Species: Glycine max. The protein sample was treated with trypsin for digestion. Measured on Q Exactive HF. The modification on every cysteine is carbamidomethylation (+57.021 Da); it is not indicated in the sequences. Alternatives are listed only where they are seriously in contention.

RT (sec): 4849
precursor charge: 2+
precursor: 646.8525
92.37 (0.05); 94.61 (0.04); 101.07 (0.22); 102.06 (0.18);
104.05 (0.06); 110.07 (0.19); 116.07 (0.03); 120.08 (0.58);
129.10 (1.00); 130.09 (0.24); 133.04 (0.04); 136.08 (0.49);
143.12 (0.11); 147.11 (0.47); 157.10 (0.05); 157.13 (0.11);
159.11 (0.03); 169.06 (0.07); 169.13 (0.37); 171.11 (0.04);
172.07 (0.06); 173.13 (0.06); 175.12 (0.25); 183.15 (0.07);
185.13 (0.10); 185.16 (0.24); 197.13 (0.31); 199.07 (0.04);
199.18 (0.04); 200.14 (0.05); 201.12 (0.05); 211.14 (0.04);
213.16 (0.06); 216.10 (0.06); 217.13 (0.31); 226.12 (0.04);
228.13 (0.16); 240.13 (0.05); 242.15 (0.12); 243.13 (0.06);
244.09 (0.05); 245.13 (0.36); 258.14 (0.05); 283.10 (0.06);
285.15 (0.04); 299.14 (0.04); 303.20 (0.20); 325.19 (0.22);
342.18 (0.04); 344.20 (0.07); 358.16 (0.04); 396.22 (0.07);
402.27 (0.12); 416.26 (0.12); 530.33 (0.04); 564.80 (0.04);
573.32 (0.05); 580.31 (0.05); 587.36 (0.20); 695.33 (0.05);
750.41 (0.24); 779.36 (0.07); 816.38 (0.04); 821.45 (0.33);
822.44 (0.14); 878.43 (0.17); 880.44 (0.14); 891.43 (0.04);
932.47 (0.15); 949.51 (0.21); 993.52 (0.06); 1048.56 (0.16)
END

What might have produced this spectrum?
  FPVQAYGGAVGVK (prob. 99%)

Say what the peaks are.
147.11	y1
303.20	y3
402.27	y4
530.33	y6
587.36	y7
750.41	y8
821.45	y9
949.51	y10
573.32	y12²⁺
245.13	b2
344.20	b3
891.43	b9
129.10	y1-H2O
130.09	y1-NH3
932.47	y10-NH3
564.80	y12-NH3²⁺
217.13	a2
143.12	int. AV-CO
157.10	int. VG
169.13	int. PV-CO
171.11	int. AV
197.13	int. PV
200.14	int. VQ-CO
228.13	int. VQ
285.15	int. GGAV
325.19	int. PVQ
396.22	int. PVQA
101.07	Q immonium
120.08	F immonium
136.08	Y immonium

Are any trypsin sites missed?
No missed cleavages.

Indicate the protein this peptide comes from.
Uncharacterized protein (SIP1-6, I1KFE8), residues 97 to 109 (shared; other genes: 1).